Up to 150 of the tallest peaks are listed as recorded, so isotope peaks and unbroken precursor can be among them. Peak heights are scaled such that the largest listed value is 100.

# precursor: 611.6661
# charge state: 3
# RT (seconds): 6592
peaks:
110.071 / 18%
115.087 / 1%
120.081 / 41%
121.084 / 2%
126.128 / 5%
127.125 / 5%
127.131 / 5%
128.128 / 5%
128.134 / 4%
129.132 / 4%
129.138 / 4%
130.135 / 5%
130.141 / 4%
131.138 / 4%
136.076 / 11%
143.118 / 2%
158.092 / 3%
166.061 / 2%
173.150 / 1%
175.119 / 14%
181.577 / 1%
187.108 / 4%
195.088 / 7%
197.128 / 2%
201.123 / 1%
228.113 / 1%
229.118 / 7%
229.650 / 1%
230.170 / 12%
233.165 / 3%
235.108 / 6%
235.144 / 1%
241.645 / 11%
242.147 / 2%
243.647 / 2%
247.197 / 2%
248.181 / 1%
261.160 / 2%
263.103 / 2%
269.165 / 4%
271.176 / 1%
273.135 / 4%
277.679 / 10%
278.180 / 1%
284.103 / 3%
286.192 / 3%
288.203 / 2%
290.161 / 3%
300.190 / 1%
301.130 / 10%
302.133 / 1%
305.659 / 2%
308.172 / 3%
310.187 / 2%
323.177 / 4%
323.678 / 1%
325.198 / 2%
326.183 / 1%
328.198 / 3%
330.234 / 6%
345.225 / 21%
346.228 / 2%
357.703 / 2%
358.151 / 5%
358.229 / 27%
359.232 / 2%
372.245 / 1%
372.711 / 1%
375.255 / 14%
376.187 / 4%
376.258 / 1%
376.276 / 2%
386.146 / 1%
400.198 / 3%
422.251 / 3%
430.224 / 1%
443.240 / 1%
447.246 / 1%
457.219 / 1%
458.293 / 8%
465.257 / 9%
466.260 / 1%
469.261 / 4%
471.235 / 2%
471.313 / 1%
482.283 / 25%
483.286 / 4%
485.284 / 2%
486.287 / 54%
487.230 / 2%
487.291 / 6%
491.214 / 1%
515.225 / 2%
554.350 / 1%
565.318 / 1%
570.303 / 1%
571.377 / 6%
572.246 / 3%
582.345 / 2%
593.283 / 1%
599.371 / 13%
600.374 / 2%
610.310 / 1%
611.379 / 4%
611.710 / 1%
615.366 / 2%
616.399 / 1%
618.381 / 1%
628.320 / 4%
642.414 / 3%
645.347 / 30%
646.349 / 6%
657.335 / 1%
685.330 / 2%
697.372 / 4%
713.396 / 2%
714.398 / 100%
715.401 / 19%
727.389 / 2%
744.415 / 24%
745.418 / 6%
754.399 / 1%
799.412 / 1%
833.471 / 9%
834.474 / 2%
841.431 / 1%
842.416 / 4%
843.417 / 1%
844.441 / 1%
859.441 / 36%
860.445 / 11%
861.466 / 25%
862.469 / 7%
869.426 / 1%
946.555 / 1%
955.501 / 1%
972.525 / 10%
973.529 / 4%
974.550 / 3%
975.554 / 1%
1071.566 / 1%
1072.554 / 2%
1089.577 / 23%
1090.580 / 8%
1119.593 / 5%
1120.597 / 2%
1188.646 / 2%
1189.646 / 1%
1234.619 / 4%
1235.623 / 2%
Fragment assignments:
m/z 175.119: y(1)
m/z 288.203: y(2)
m/z 345.225: y(3)
m/z 482.283: y(4)
m/z 241.645: y(4)^2
m/z 645.347: y(5)
m/z 323.177: y(5)^2
m/z 744.415: y(6)
m/z 372.711: y(6)^2
m/z 859.441: y(7)
m/z 430.224: y(7)^2
m/z 972.525: y(8)
m/z 1119.593: y(9)
m/z 1234.619: y(10)
m/z 358.229: b(1)
m/z 486.287: b(2)
m/z 599.371: b(3)
m/z 714.398: b(4)
m/z 861.466: b(5)
m/z 974.550: b(6)
m/z 1089.577: b(7)
m/z 1188.646: b(8)
m/z 158.092: y(1)-NH3
m/z 271.176: y(2)-NH3
m/z 328.198: y(3)-NH3
m/z 465.257: y(4)-NH3
m/z 628.320: y(5)-NH3
m/z 727.389: y(6)-NH3
m/z 841.431: y(7)-H2O
m/z 842.416: y(7)-NH3
m/z 955.501: y(8)-NH3
m/z 469.261: b(2)-NH3
m/z 582.345: b(3)-NH3
m/z 697.372: b(4)-NH3
m/z 844.441: b(5)-NH3
m/z 1071.566: b(7)-H2O
m/z 1072.554: b(7)-NH3
m/z 330.234: a(1)
m/z 458.293: a(2)
m/z 571.377: a(3)
m/z 833.471: a(5)
m/z 946.555: a(6)
m/z 195.088: internal HG
m/z 201.123: internal ID-CO
m/z 229.118: internal ID
m/z 233.165: internal FL-CO
m/z 235.108: internal DF-CO
m/z 261.160: internal FL
m/z 263.103: internal DF
m/z 273.135: internal YH-CO
m/z 301.130: internal YH
m/z 308.172: internal HGL
m/z 358.151: internal YHG
m/z 376.187: internal IDF
m/z 400.198: internal VYH
m/z 457.219: internal VYHG
m/z 471.235: internal YHGL
m/z 491.214: internal DFLD
m/z 515.225: internal DVYH
m/z 110.071: immonium H
m/z 120.081: immonium F
m/z 136.076: immonium Y
m/z 230.170: whole tag
m/z 126.128: tag reporter
m/z 127.125: tag reporter
m/z 127.131: tag reporter
m/z 128.128: tag reporter
m/z 128.134: tag reporter
m/z 129.132: tag reporter
m/z 129.138: tag reporter
m/z 130.135: tag reporter
m/z 130.141: tag reporter
m/z 131.138: tag reporter
m/z 121.084: immonium F iso1
m/z 242.147: y(4)^2 iso1
m/z 302.133: internal YH iso1
m/z 323.678: y(5)^2 iso1
m/z 346.228: y(3) iso1
m/z 359.232: b(1) iso1
m/z 466.260: y(4)-NH3 iso1
m/z 483.286: y(4) iso1
m/z 487.291: b(2) iso1
m/z 600.374: b(3) iso1
m/z 646.349: y(5) iso1
m/z 715.401: b(4) iso1
m/z 745.418: y(6) iso1
m/z 834.474: a(5) iso1
m/z 843.417: y(7)-NH3 iso1
m/z 860.445: y(7) iso1
m/z 862.469: b(5) iso1
m/z 973.529: y(8) iso1
m/z 975.554: b(6) iso1
m/z 1090.580: b(7) iso1
m/z 1120.597: y(9) iso1
m/z 1189.646: b(8) iso1
m/z 1235.623: y(10) iso1
Peptide call: (+229.16)-QQIDFLDVYHGLR (high)
Modified residues: a TMT 6/10/11-plex tag on the N-terminus
Molecular formula: C81[13C]4H130N21[15N]O23
Intensity explained: 87%
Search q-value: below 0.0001
Protein: LETM1 domain-containing protein 1 (Letmd1, Q924L1)
Location: 175-187
Precursor neutral mass: 1831.976 Da
Residues whose order the peaks leave open: none

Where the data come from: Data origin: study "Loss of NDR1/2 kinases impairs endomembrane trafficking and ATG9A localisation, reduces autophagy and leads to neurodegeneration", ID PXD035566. In terms of species, the sample is from Mus musculus. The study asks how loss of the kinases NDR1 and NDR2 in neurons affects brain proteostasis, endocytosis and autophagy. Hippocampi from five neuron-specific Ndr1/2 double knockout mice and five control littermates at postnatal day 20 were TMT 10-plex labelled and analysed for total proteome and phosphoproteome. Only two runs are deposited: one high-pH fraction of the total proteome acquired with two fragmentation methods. Recorded for this sample: strain: C57BL/6J background; material: hippocampus; time: postnatal day 20; extract: total proteome (phospho-enrichment flow-through), high-pH reversed-phase fraction; tmt mix: 5 control and 5 Ndr1/2 double knockout hippocampi; fraction: high-pH fraction 4. Peptides were generated by digestion with trypsin. Spectra from Orbitrap Eclipse, fragmentation method HCD.